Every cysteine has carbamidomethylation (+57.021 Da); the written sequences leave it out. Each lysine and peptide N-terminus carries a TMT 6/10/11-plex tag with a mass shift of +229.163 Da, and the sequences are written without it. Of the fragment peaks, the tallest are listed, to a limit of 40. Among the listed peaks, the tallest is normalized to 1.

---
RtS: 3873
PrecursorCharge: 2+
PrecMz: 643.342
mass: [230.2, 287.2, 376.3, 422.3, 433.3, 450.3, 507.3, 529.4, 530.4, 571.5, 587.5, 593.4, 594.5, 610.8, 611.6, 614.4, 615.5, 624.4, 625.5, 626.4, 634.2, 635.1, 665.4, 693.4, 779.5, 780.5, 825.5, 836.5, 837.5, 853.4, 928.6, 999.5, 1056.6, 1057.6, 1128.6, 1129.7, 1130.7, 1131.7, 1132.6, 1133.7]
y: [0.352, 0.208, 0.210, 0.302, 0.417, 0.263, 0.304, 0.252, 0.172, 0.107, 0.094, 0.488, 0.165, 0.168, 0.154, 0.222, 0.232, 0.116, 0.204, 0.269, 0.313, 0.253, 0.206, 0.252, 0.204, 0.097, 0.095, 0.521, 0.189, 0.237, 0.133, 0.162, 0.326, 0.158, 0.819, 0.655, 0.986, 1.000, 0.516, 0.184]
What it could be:
1. GYGWCGK: very high, 99%
Mods: only the fixed ones
Matched intensity: 38%
Bonds covered: 6 of 6
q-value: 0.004
Neutral mass: 1284.669 Da
Cleavage: one end was not made by the enzyme
Order not shown by the fragments: none
Explained peaks: y5 at 836.5, y3 at 593.4, y2 at 433.3, p-H2O²⁺ at 634.2, b3 at 507.3, a2 at 422.3, b2 at 450.3, b4 at 693.4, b5 at 853.4, y1 at 376.3, b1 at 287.2, a4 at 665.4, y4 at 779.5, y5 13C at 837.5, y3 13C at 594.5, y6 at 999.5, y4 13C at 780.5

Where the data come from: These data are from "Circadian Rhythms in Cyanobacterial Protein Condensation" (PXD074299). Source organism: Synechococcus elongatus PCC 7942 = FACHB-805. Proteins were digested with trypsin. Recorded with CID fragmentation (instrument: Orbitrap Fusion Lumos). Fragment m/z values are accurate only to about 0.5.